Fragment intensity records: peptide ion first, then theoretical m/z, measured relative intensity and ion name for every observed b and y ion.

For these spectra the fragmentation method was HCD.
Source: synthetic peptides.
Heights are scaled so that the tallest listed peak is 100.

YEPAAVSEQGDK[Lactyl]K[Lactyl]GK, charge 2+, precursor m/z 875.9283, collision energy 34
147.113 (25.10) "y1"
204.134 (18.51) "y2"
293.113 (21.88) "b2"
390.166 (2.85) "b3"
404.250 (29.08) "y3"
532.240 (9.96) "b5"
604.366 (24.85) "y4"
719.393 (6.83) "y5"
729.875 (25.54) "y13 2+"
776.415 (30.71) "y6"
904.473 (15.52) "y7"
1033.516 (21.04) "y8"
1120.548 (100.00) "y9"
1219.616 (38.84) "y10"
1290.654 (29.13) "y11"
1361.691 (13.53) "y12"
1458.743 (19.74) "y13"

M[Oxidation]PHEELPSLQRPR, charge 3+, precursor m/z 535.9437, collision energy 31
175.119 (70.33) "y1"
245.095 (48.46) "b2"
272.172 (32.21) "y2"
278.669 (8.43) "y4 2+"
335.211 (13.75) "y5 2+"
382.154 (4.26) "b3"
427.254 (16.95) "y7 2+"
428.273 (3.29) "y3"
469.208 (19.28) "b8 2+"
483.796 (17.60) "y8 2+"
511.197 (10.25) "b4"
548.317 (44.53) "y9 2+"
556.331 (6.09) "y4"
612.838 (78.90) "y10 2+"
640.240 (4.71) "b5"
681.368 (100.00) "y11 2+"
729.894 (31.68) "y12 2+"
753.324 (1.39) "b6"
756.448 (4.39) "y6"
853.500 (2.53) "y7"

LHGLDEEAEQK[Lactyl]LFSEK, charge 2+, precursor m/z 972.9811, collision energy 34
147.113 (30.27) "y1"
251.150 (100.00) "b2"
308.172 (48.49) "b3"
363.187 (17.55) "y3"
510.256 (36.01) "y4"
623.340 (28.10) "y5"
794.368 (7.49) "b7"
916.439 (12.46) "y15 2+"
951.515 (12.90) "y7"
1080.557 (8.88) "y8"
1322.622 (9.36) "b11"
1694.812 (29.61) "y14"

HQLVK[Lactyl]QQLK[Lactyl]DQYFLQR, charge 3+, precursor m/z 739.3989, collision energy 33
175.119 (36.11) "y1"
266.125 (25.17) "b2"
303.178 (20.37) "y2"
339.700 (17.94) "b5 2+"
363.700 (1.80) "y5 2+"
379.209 (20.61) "b3"
403.730 (10.43) "b6 2+"
416.262 (22.24) "y3"
467.759 (16.44) "b7 2+"
478.277 (50.39) "b4"
524.301 (4.35) "b8 2+"
563.330 (36.84) "y4"
585.301 (3.14) "y8 2+"
624.359 (3.42) "b9 2+"
678.393 (44.48) "b5"
726.393 (39.94) "y5"
806.452 (28.71) "b6"
827.433 (3.66) "b12 2+"
854.452 (43.60) "y6"
934.510 (34.28) "b7"
957.510 (3.29) "b14 2+"
969.479 (100.00) "y7"
1047.595 (33.20) "b8"
1169.595 (74.22) "y8"
1247.711 (4.48) "b9"
1282.679 (20.01) "y9"
1362.738 (4.06) "b10"
1410.738 (7.81) "y10"
1490.796 (3.10) "b11"
1538.796 (1.97) "y11"

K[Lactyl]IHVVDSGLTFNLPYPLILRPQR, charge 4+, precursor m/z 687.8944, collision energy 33
175.119 (3.52) "y1"
314.207 (0.93) "b2"
382.719 (0.67) "b6 2+"
400.230 (2.93) "y3"
418.256 (2.34) "y10 3+"
426.235 (1.10) "b7 2+"
451.266 (6.20) "b3"
454.745 (1.21) "b8 2+"
496.822 (15.78) "y8 2+"
550.335 (6.23) "b4"
561.811 (5.36) "b10 2+"
578.353 (8.23) "y9 2+"
626.880 (100.00) "y10 2+"
649.403 (4.35) "b5"
683.422 (18.21) "y11 2+"
692.367 (0.96) "b12 2+"
740.443 (27.12) "y12 2+"
748.909 (4.07) "b13 2+"
764.430 (5.87) "b6"
782.500 (0.62) "y6"
813.978 (21.73) "y13 2+"
851.462 (2.86) "b7"
864.501 (14.34) "y14 2+"
908.484 (18.14) "b8"
992.636 (4.33) "y8"
1021.568 (13.20) "b9"
1122.615 (7.14) "b10"
1252.752 (1.67) "y10"
1269.684 (0.92) "b11"
1383.727 (1.44) "b12"

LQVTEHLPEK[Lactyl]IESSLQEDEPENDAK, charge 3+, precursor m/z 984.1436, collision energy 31
147.113 (38.72) "y1"
218.150 (19.56) "y2"
242.150 (80.71) "b2"
333.177 (6.64) "y3"
341.218 (18.55) "b3"
442.266 (1.80) "b4"
447.220 (15.54) "y4"
524.277 (7.02) "b9 2+"
571.309 (19.06) "b5"
587.747 (1.11) "y10 2+"
624.335 (44.60) "b10 2+"
644.289 (14.71) "y11 2+"
673.315 (100.00) "y6"
680.877 (16.22) "b11 2+"
708.367 (20.42) "b6"
745.398 (20.02) "b12 2+"
788.914 (10.34) "b13 2+"
795.842 (8.45) "y14 2+"
802.358 (30.91) "y7"
821.452 (45.90) "b7"
832.430 (8.49) "b14 2+"
852.384 (7.41) "y15 2+"
888.973 (6.02) "b15 2+"
917.385 (32.93) "y8"
918.504 (3.30) "b8"
1046.427 (50.15) "y9"
1047.547 (13.88) "b9"
1122.032 (3.98) "y19 2+"
1139.558 (1.43) "b19 2+"
1174.486 (21.26) "y10"
1190.561 (3.29) "y20 2+"
1247.663 (25.24) "b10"
1287.570 (6.89) "y11"
1355.141 (3.27) "y23 2+"
1360.747 (7.04) "b11"
1374.602 (5.36) "y12"
1461.634 (14.79) "y13"
1489.790 (6.81) "b12"
1576.822 (3.14) "b13"
1590.677 (0.95) "y14"

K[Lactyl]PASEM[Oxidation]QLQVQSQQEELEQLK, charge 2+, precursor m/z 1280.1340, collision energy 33
147.113 (34.42) "y1"
298.176 (35.67) "b2"
369.213 (100.00) "b3"
388.255 (31.03) "y3"
1231.616 (47.97) "y10"
1458.743 (36.91) "y12"

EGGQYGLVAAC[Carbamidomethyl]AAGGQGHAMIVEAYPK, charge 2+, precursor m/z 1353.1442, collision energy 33
147.113 (16.58) "y1"
244.166 (100.00) "y2"
372.151 (24.41) "b4"
407.229 (29.54) "y3"
478.266 (25.12) "y4"
535.215 (11.11) "b5"
592.236 (11.68) "b6"
607.309 (20.81) "y5"
705.320 (23.74) "b7"
706.377 (10.55) "y6"
804.389 (15.44) "b8"
819.461 (12.74) "y7"
875.426 (9.81) "b9"
946.463 (9.27) "b10"
950.502 (11.98) "y8"
1021.539 (11.83) "y9"
1215.619 (26.88) "y11"
1400.699 (13.94) "y13"
1457.721 (31.69) "y14"
1528.758 (21.59) "y15"
1759.825 (18.92) "y17"
1830.863 (25.88) "y18"
1901.900 (24.94) "y19"

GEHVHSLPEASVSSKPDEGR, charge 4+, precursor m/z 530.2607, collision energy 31
175.119 (32.93) "y1"
181.095 (1.53) "y3 2+"
187.071 (4.06) "b2"
212.103 (0.42) "b4 2+"
232.140 (18.44) "y2"
280.632 (4.72) "b5 2+"
287.135 (15.01) "y5 2+"
324.148 (43.29) "b6 2+"
361.183 (37.82) "y3"
380.690 (13.39) "b7 2+"
423.199 (17.58) "b4"
429.217 (3.00) "b8 2+"
438.215 (11.24) "y8 2+"
444.218 (1.66) "b13 3+"
453.556 (55.22) "y13 3+"
473.228 (2.69) "b14 3+"
476.210 (6.19) "y4"
487.749 (2.26) "y9 2+"
493.738 (9.53) "b9 2+"
515.927 (4.13) "b15 3+"
520.262 (2.16) "y15 3+"
529.257 (1.87) "b10 2+"
560.258 (12.89) "b5"
565.948 (3.39) "y16 3+"
566.783 (63.23) "y11 2+"
572.773 (3.31) "b11 2+"
573.263 (100.00) "y5"
631.305 (22.40) "y12 2+"
647.290 (21.77) "b6"
679.831 (83.30) "y13 2+"
701.358 (7.01) "y6"
760.374 (17.70) "b7"
779.889 (0.87) "y15 2+"
788.390 (14.59) "y7"
848.418 (1.05) "y16 2+"
875.422 (24.80) "y8"
974.490 (7.31) "y9"
986.469 (4.43) "b9"
1057.506 (1.87) "b10"
1061.522 (6.51) "y10"
1132.559 (4.24) "y11"
1243.607 (2.29) "b12"

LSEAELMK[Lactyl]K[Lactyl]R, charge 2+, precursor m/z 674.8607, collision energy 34
175.119 (51.90) "y1"
201.123 (28.54) "b2"
330.166 (11.91) "b3"
375.235 (28.93) "y2"
401.203 (12.93) "b4"
410.241 (3.55) "y5 2+"
530.246 (8.80) "b5"
575.351 (62.01) "y3"
706.392 (95.51) "y4"
819.476 (100.00) "y5"
948.518 (71.92) "y6"
1019.555 (79.49) "y7"
1148.598 (46.26) "y8"
1235.630 (46.31) "y9"

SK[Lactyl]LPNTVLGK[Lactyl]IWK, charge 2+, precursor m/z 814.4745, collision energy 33
147.113 (8.69) "y1"
288.155 (100.00) "b2"
333.192 (9.95) "y2"
401.239 (32.98) "b3"
446.276 (5.25) "y3"
614.358 (9.25) "y10 2+"
646.392 (3.95) "y4"
670.900 (3.10) "y11 2+"
703.414 (20.14) "y5"
812.451 (1.68) "b7"
816.498 (21.64) "y6"
915.566 (9.41) "y7"
1016.614 (10.55) "y8"
1130.657 (9.19) "y9"
1227.710 (93.02) "y10"
1340.794 (12.88) "y11"

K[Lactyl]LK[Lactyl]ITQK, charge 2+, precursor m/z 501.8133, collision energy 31
147.113 (99.12) "y1"
275.171 (20.94) "y2"
314.207 (39.31) "b2"
364.731 (1.51) "b5 2+"
376.219 (52.54) "y3"
489.303 (29.20) "y4"
514.324 (48.22) "b3"
627.408 (8.50) "b4"
689.419 (100.00) "y5"
728.455 (3.84) "b5"
802.503 (40.87) "y6"
856.514 (0.63) "b6"

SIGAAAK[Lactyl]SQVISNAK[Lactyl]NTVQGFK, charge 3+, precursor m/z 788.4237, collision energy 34
147.113 (34.99) "y1"
201.123 (54.49) "b2"
240.134 (4.26) "y4 2+"
258.145 (35.01) "b3"
294.181 (11.11) "y2"
329.182 (24.07) "b4"
336.190 (5.61) "b7 2+"
351.203 (53.96) "y3"
400.219 (15.64) "b5"
471.256 (25.24) "b6"
479.261 (52.10) "y4"
493.269 (2.96) "b10 2+"
497.272 (14.25) "y8 2+"
578.330 (27.61) "y5"
671.372 (16.69) "b7"
679.377 (32.57) "y6"
758.404 (7.72) "b8"
793.420 (100.00) "y7"
886.463 (26.51) "b9"
985.531 (38.55) "b10"
993.536 (73.78) "y8"
1064.573 (43.46) "y9"
1098.615 (5.52) "b11"
1178.616 (31.47) "y10"
1265.648 (79.79) "y11"
1370.727 (9.77) "b14"
1378.733 (32.96) "y12"
1477.801 (10.83) "y13"
1692.891 (7.12) "y15"

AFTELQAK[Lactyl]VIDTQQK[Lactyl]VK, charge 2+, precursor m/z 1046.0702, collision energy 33
147.113 (20.36) "y1"
219.113 (51.07) "b2"
246.181 (18.33) "y2"
320.160 (39.28) "b3"
446.297 (49.78) "y3"
449.203 (38.33) "b4"
516.290 (12.95) "y8 2+"
562.287 (24.60) "b5"
574.356 (35.30) "y4"
690.346 (16.03) "b6"
701.401 (7.06) "y11 2+"
702.414 (15.26) "y5"
761.383 (17.52) "b7"
803.462 (59.47) "y6"
918.489 (84.33) "y7"
961.499 (7.56) "b8"
1031.573 (100.00) "y8"
1130.642 (78.96) "y9"
1330.758 (43.04) "y10"
1401.795 (56.20) "y11"
1529.853 (13.38) "y12"
1642.937 (7.06) "y13"